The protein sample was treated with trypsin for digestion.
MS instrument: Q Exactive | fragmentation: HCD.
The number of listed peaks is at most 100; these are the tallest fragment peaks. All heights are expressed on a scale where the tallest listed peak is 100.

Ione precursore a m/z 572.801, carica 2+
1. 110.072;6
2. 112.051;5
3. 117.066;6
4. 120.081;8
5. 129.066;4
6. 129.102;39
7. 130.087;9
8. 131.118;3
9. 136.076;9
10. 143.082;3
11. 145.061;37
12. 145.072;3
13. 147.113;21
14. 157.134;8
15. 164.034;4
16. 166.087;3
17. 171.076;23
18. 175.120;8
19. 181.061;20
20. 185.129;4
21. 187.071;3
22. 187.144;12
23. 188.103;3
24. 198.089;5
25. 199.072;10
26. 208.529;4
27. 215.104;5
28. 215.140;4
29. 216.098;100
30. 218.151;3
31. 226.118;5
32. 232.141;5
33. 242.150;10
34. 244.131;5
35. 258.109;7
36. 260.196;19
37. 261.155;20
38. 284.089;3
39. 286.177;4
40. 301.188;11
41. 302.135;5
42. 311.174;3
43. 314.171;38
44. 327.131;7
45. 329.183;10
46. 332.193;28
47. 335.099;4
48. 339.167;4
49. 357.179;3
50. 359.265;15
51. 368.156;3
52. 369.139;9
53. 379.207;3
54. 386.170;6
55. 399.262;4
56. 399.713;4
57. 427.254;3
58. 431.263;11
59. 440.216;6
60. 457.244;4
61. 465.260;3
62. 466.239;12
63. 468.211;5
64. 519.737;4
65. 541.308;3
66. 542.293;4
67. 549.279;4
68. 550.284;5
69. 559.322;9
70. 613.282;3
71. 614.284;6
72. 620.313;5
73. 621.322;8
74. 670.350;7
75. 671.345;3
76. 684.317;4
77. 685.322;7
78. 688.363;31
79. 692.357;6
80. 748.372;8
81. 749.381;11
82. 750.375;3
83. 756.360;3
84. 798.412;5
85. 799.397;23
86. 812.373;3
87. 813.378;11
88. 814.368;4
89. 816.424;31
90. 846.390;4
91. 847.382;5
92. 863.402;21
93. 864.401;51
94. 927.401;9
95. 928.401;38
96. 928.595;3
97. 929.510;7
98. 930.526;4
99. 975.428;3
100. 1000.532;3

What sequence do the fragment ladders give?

For precursor m/z 572.801 and charge 2+: neutral mass 1143.587 Da.

Reading the y ions from the C-terminus, with water plus a proton (19.018) as the start:
y1 147.113: +128.095 = K
y2 261.155: +114.042 = N
y3 332.193: +71.038 = A
y4 431.263: +99.070 = V
y5 559.322: +128.059 = Q
y6 688.363: +129.041 = E
y7 816.424: +128.061 = Q
y8 929.510: +113.086 = L/I
y9 1000.532: +71.022 = A
Last y ion to MH+: 144.06 = a gap consistent with G + S

In the b series, reading runs from the N-terminus and begins at a proton (1.007):
b2 145.061: +144.054 = a gap consistent with G + S
b3 216.098: +71.037 = A
b4 329.183: +113.085 = L/I
b5 457.244: +128.061 = Q

Result: {144.054}ALQEQVANK, incomplete where a mass is shown. Each L may be isoleucine.

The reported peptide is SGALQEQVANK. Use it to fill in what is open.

- SG: calculated 144.053, observed 144.054
Its calculated mass is 1143.588 Da, and the precursor gives 1143.587.

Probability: 0.99
Peak labels: 117.066: a2 | 129.102: y1-H2O | 130.087: y1-NH3 | 145.061: b2 | 147.113: y1 | 188.103: a3 | 198.089: b3-H2O | 216.098: b3 | 242.150: internal GAL | 244.131: y2-NH3 | 261.155: y2 | 301.188: a4 | 311.174: b4-H2O | 329.183: b4 | 332.193: y3 | 339.167: internal EQV-H2O | 357.179: internal EQV | 368.156: internal QEQ-H2O | 386.170: internal QEQ | 399.713: y7-H2O++ | 431.263: y4 | 440.216: b5-NH3 | 457.244: b5 | 465.260: y8++ | 542.293: y5-NH3 | 559.322: y5 | 670.350: y6-H2O | 671.345: y6-NH3 | 688.363: y6 | 798.412: y7-H2O | 799.397: y7-NH3 | 816.424: y7 | 929.510: y8 | 1000.532: y9